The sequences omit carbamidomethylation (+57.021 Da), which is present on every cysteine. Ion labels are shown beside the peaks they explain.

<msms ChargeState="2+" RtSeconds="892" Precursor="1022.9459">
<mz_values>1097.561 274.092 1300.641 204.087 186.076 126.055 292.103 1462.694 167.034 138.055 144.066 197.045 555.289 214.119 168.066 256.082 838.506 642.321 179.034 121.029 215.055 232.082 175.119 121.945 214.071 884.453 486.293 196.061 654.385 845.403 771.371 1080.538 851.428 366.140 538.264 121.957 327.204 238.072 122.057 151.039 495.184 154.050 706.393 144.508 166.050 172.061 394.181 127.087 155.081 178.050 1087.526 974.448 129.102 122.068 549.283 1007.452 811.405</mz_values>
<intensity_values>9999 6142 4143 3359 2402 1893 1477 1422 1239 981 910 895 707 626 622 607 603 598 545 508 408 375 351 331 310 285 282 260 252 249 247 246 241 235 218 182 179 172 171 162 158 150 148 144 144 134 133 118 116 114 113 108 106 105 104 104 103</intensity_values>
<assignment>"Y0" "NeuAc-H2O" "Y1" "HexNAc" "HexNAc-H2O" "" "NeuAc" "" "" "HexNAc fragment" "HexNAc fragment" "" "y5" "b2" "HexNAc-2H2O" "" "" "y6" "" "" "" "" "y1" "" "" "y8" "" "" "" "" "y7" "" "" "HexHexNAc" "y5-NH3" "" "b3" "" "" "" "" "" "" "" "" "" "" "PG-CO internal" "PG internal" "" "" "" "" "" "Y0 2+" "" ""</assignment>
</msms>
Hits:
- VNLES(O-HexNAc1Hex1NeuAc2)PGPER, probability 90%
Formula: C82H133N17O43

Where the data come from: Organisms in this study: Homo sapiens and Mus musculus. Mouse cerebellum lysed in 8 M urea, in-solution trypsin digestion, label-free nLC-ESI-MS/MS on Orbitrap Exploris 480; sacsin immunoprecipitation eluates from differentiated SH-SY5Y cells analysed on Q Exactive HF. Sample details: strain: SH-SY5Y; material: SH-SY5Y cells differentiated into neurons; genotype: wild type; treatment: anti-sacsin immunoprecipitation; extract: sacsin immunoprecipitation eluate; method: Q Exactive HF. The digesting enzyme was trypsin. Fragmented using HCD.